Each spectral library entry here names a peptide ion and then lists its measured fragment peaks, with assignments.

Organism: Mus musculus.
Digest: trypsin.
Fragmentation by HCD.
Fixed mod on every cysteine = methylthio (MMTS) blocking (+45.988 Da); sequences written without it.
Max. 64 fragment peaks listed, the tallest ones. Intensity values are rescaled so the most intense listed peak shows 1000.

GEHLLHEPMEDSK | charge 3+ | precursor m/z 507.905
  m/z: 110.072 | I: 797 imm. H
  m/z: 120.081 | I: 266
  m/z: 129.102 | I: 1000 y1-H2O
  m/z: 130.086 | I: 356 y1-NH3
  m/z: 136.075 | I: 322
  m/z: 141.066 | I: 197
  m/z: 143.118 | I: 162
  m/z: 147.113 | I: 466 y1
  m/z: 159.077 | I: 283 a2
  m/z: 159.113 | I: 95
  m/z: 171.113 | I: 177
  m/z: 173.129 | I: 96
  m/z: 175.119 | I: 352
  m/z: 187.071 | I: 202 b2
  m/z: 187.108 | I: 203
  m/z: 201.123 | I: 324
  m/z: 208.027 | I: 892
  m/z: 209.093 | I: 89
  m/z: 209.104 | I: 192
  m/z: 216.135 | I: 93 y2-H2O
  m/z: 217.082 | I: 94
  m/z: 234.145 | I: 924 y2
  m/z: 244.166 | I: 317
  m/z: 248.160 | I: 80
  m/z: 251.102 | I: 95
  m/z: 251.150 | I: 269 int(HL)
  m/z: 267.109 | I: 81 int(EH)
  m/z: 282.181 | I: 252
  m/z: 296.136 | I: 84 a3
  m/z: 303.300 | I: 380
  m/z: 306.119 | I: 149 b3-H2O
  m/z: 324.130 | I: 268 b3
  m/z: 330.184 | I: 404
  m/z: 344.182 | I: 688 b6(2+)
  m/z: 349.172 | I: 173 y3
  m/z: 351.204 | I: 86
  m/z: 353.656 | I: 287 y6(2+)
  m/z: 394.706 | I: 160
  m/z: 408.703 | I: 318 b7(2+)
  m/z: 437.216 | I: 227 b4
  m/z: 438.702 | I: 209
  m/z: 457.232 | I: 183 b8(2+)
  m/z: 460.204 | I: 88 y4-H2O
  m/z: 473.170 | I: 340 int(PMED)
  m/z: 478.216 | I: 96 y4
  m/z: 516.750 | I: 157
  m/z: 550.300 | I: 274 b5
  m/z: 552.259 | I: 91
  m/z: 574.292 | I: 272
  m/z: 580.778 | I: 84
  m/z: 609.256 | I: 81 y5
  m/z: 613.234 | I: 232
  m/z: 639.768 | I: 90
  m/z: 640.275 | I: 211
  m/z: 644.786 | I: 209 b11(2+)
  m/z: 645.336 | I: 561
  m/z: 659.361 | I: 171 a6
  m/z: 687.357 | I: 290 b6
  m/z: 706.307 | I: 844 y6
  m/z: 716.368 | I: 925
  m/z: 742.275 | I: 202
  m/z: 815.438 | I: 325
  m/z: 816.406 | I: 235 b7
  m/z: 902.471 | I: 267
Estimated confidence: 99%

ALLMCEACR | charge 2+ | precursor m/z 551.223
  m/z: 147.113 | I: 141
  m/z: 157.134 | I: 537 a2
  m/z: 169.134 | I: 200
  m/z: 172.072 | I: 161
  m/z: 175.119 | I: 132 y1
  m/z: 178.222 | I: 193
  m/z: 185.128 | I: 559 b2
  m/z: 187.108 | I: 965
  m/z: 187.144 | I: 132
  m/z: 198.087 | I: 109
  m/z: 199.181 | I: 290
  m/z: 215.103 | I: 658
  m/z: 215.139 | I: 240
  m/z: 216.097 | I: 145
  m/z: 217.136 | I: 164
  m/z: 227.175 | I: 203
  m/z: 233.165 | I: 228
  m/z: 237.123 | I: 292
  m/z: 244.166 | I: 365
  m/z: 252.109 | I: 467
  m/z: 255.108 | I: 127
  m/z: 256.093 | I: 110
  m/z: 265.118 | I: 191
  m/z: 273.119 | I: 207
  m/z: 279.097 | I: 133
  m/z: 287.099 | I: 180
  m/z: 298.213 | I: 239 b3
  m/z: 328.187 | I: 114
  m/z: 345.213 | I: 197
  m/z: 352.125 | I: 188
  m/z: 362.135 | I: 181
  m/z: 370.136 | I: 947
  m/z: 380.146 | I: 116
  m/z: 388.146 | I: 392
  m/z: 391.161 | I: 108
  m/z: 405.141 | I: 183
  m/z: 409.220 | I: 143
  m/z: 437.215 | I: 176
  m/z: 438.173 | I: 374
  m/z: 450.162 | I: 111
  m/z: 470.168 | I: 120
  m/z: 488.178 | I: 467
  m/z: 505.203 | I: 248
  m/z: 506.189 | I: 455 y4-H2O
  m/z: 506.236 | I: 293
  m/z: 516.174 | I: 99
  m/z: 523.261 | I: 307
  m/z: 524.195 | I: 118 y4
  m/z: 533.199 | I: 335
  m/z: 533.246 | I: 118
  m/z: 534.183 | I: 138
  m/z: 534.231 | I: 263
  m/z: 559.345 | I: 245
  m/z: 663.312 | I: 122
  m/z: 672.427 | I: 415
  m/z: 673.192 | I: 828 y5
  m/z: 762.382 | I: 149
  m/z: 770.510 | I: 147
  m/z: 773.475 | I: 628
  m/z: 804.233 | I: 1000 y6
  m/z: 868.549 | I: 123
  m/z: 875.465 | I: 347
  m/z: 886.561 | I: 498
  m/z: 917.317 | I: 797 y7
Estimated confidence: 99%

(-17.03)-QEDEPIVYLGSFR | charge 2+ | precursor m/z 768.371
  m/z: 147.113 | I: 63
  m/z: 167.081 | I: 101
  m/z: 173.128 | I: 33
  m/z: 175.118 | I: 68 y1
  m/z: 178.224 | I: 196
  m/z: 178.233 | I: 35
  m/z: 183.149 | I: 248
  m/z: 184.108 | I: 137
  m/z: 187.144 | I: 73
  m/z: 211.144 | I: 149
  m/z: 214.100 | I: 60
  m/z: 227.102 | I: 81
  m/z: 227.175 | I: 36
  m/z: 232.111 | I: 115
  m/z: 237.123 | I: 60
  m/z: 242.096 | I: 80
  m/z: 244.093 | I: 33
  m/z: 245.077 | I: 149
  m/z: 248.160 | I: 37
  m/z: 260.106 | I: 111
  m/z: 263.069 | I: 67
  m/z: 263.106 | I: 39
  m/z: 267.148 | I: 38
  m/z: 268.093 | I: 84
  m/z: 286.103 | I: 165
  m/z: 308.196 | I: 71
  m/z: 326.207 | I: 76
  m/z: 339.203 | I: 32
  m/z: 342.130 | I: 60 int(DEP)
  m/z: 356.108 | I: 73 b3
  m/z: 357.250 | I: 62
  m/z: 390.148 | I: 110
  m/z: 407.176 | I: 162
  m/z: 410.138 | I: 32
  m/z: 411.259 | I: 67
  m/z: 425.276 | I: 34
  m/z: 454.302 | I: 1000
  m/z: 462.293 | I: 70
  m/z: 466.240 | I: 135 y4
  m/z: 485.152 | I: 69 b4
  m/z: 496.347 | I: 38
  m/z: 524.343 | I: 125
  m/z: 537.219 | I: 72
  m/z: 538.362 | I: 36
  m/z: 563.233 | I: 59
  m/z: 564.826 | I: 33
  m/z: 579.324 | I: 116 y5
  m/z: 582.204 | I: 35 b5
  m/z: 613.351 | I: 380
  m/z: 635.300 | I: 72
  m/z: 637.427 | I: 63
  m/z: 742.389 | I: 393 y6
  m/z: 841.457 | I: 353 y7
  m/z: 850.489 | I: 143
  m/z: 882.526 | I: 197
  m/z: 954.536 | I: 74 y8
  m/z: 981.524 | I: 71
  m/z: 1051.597 | I: 243 y9
  m/z: 1063.527 | I: 66
  m/z: 1068.565 | I: 239
  m/z: 1128.657 | I: 188
  m/z: 1231.623 | I: 78
  m/z: 1275.733 | I: 82
  m/z: 1276.733 | I: 94
Estimated confidence: 99%